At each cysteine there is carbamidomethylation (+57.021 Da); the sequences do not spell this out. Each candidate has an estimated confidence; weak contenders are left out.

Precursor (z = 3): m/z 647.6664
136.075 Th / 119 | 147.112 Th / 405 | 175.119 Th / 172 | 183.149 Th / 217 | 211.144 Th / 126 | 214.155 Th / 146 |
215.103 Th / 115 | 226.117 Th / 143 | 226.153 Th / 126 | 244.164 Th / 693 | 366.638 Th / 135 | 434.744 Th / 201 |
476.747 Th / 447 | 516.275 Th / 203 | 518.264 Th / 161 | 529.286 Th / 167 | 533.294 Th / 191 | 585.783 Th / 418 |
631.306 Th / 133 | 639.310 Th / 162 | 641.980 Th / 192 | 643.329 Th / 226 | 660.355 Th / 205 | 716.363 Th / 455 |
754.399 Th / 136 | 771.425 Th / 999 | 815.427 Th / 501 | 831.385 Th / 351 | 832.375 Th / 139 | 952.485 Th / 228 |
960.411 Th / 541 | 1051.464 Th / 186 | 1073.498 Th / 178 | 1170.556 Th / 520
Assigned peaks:
| m/z | ion |
|---|---|
| 147.112 | y1 |
| 183.149 | internal PL-CO |
| 211.144 | internal PL |
| 226.153 | y2-H2O |
| 244.164 | y2 |
| 434.744 | b7++ |
| 516.275 | y5 |
| 529.286 | b4 |
| 585.783 | y11++ |
| 631.306 | y6 |
| 641.980 | precursor-NH3+++ |
| 643.329 | b5 |
| 754.399 | b6-NH3 |
| 771.425 | b6 |
| 831.385 | y8 |
| 960.411 | y9 |
| 1073.498 | y10 |
| 1170.556 | y11 |
Best match: RLCVNKPLEEADANSPK, probability 99%
Modifications: only the fixed ones
Calculated mass: 1939.9786 Da
Mass error: -0.6 ppm
Share of listed intensity explained: 62%
Source protein: Uncharacterized protein (A0A7M7TCA0)
Location: 42-58
Protein's organism: Nasonia vitripennis
Neutral mass: 1939.977 Da
Stretches of unproven order: R1-V4, E10-A11, A13-S15

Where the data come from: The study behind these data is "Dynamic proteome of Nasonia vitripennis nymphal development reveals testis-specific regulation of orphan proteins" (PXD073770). Derived from Nasonia vitripennis. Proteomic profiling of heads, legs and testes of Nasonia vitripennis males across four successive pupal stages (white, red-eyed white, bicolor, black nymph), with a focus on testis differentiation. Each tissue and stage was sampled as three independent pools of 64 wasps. Proteolysis: trypsin. MS/MS acquired on Q Exactive HF.